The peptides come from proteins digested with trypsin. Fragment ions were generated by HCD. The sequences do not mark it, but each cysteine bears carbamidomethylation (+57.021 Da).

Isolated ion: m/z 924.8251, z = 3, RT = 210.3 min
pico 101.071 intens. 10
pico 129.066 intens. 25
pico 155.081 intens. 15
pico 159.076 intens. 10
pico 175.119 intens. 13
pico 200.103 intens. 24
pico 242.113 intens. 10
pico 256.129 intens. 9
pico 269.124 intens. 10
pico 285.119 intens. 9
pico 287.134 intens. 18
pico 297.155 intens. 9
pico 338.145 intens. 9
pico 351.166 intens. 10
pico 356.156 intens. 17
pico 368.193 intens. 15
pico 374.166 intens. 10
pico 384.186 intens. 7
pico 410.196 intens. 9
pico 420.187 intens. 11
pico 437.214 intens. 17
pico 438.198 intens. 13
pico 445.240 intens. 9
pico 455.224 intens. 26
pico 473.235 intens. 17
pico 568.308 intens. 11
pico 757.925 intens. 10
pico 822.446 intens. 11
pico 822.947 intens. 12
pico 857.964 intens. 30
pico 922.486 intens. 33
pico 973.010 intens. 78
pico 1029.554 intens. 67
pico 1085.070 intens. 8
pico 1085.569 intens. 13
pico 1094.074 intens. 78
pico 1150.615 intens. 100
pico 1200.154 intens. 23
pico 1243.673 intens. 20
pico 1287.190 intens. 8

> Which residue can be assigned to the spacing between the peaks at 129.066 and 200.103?
Peak-to-peak difference 71.037; matches alanine (A), residue mass 71.037.

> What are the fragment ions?
175.119 y1, 757.925 y13++, 822.446 y14++, 857.964 y15++, 922.486 y16++, 973.010 y17++, 1029.554 y18++, 1094.074 y19++, 1150.615 y20++, 1200.154 y21++, 1243.673 y22++, 1287.190 y23++, 129.066 b2, 200.103 b3, 287.134 b4, 374.166 b5, 473.235 b6, 1085.070 y19-H2O++, 1085.569 y19-NH3++, 269.124 b4-H2O, 356.156 b5-H2O, 455.224 b6-H2O, 568.308 b7-H2O, 101.071 a2, 445.240 a6, 159.076 internal AS, 822.947 y14++ 13C

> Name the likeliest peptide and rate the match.
GAASSVLELTEAELVTAEAVRSVWQR
Certainty: near certain
Alternatives: none close

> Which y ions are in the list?
y1, y13, y14, y15, y16, y17, y18, y19, y20, y21, y22 and y23.

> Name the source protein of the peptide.
Cytosolic 10-formyltetrahydrofolate dehydrogenase (ALDH1L1, O75891), residues 308 to 333.

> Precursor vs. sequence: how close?
Calculation gives m/z 924.8224, hence an error of +2.9 ppm.

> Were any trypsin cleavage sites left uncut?
Yes: after R21 (1 in all).